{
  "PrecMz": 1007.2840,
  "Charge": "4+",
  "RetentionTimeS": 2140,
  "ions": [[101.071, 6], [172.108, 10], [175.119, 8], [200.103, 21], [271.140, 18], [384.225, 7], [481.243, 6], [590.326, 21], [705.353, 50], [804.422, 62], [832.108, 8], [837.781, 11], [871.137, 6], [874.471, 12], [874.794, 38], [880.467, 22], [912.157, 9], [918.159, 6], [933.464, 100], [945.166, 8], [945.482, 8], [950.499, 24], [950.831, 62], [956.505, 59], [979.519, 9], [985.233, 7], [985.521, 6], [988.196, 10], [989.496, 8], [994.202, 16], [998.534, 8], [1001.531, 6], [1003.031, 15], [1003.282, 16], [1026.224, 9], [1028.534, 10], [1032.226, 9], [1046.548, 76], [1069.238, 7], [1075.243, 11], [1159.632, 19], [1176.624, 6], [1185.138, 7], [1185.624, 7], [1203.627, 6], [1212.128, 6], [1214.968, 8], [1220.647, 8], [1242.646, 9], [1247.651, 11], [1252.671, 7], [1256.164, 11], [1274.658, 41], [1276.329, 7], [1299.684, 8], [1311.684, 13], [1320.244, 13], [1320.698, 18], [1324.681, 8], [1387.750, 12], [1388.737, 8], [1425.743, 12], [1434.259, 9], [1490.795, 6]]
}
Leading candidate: QAAIDSGKEPIIGVNKYRLEQEAQIDILEVDNTTVR
Estimated probability: 90%
Monoisotopic mass: 4025.1069 Da; Error: -0.0 ppm; Intensity explained: 67%; Bonds covered: 15 of 35; Species: Akkermansia muciniphila; Order taken from the database: Q1-A2, S6-E22, N32-V35
Ion assignments: a1 101.071; a2 172.108; y1 175.119; b2 200.103; b3 271.140; b4 384.225; b5-H2O 481.243; y5 590.326; y6 705.353; y7 804.422; b23+++ 837.781; b24+++ 880.467; b25+++ 918.159; y8 933.464; b26+++ 956.505; b27+++ 994.202; p-NH3++++ 1003.031; p-NH3++++ isotope 1003.282; y9-H2O 1028.534; y9 1046.548; y10 1159.632; y31+++ 1176.624; b22-NH3++ 1212.128; y32+++ 1214.968; b22++ 1220.647; b23-NH3++ 1247.651; y33+++ 1252.671; b23++ 1256.164; y11 1274.658; b24-NH3++ 1311.684; y12 1387.750; b26-NH3++ 1425.743; b26++ 1434.259; b27++ 1490.795

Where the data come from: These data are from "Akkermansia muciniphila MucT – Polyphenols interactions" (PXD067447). The biological source of the sample is Akkermansia muciniphila ATCC BAA-835. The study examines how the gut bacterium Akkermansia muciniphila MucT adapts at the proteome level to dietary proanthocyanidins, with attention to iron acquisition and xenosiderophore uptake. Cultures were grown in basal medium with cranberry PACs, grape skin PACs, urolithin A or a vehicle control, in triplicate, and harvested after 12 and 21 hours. Experimental condition: strain: MucT (ATCC BAA-835); material: cells; medium: basal medium; treatment: vehicle control; time: 12 h. The peptides come from proteins digested with trypsin. Instrument: Orbitrap Exploris 480; fragmentation: HCD.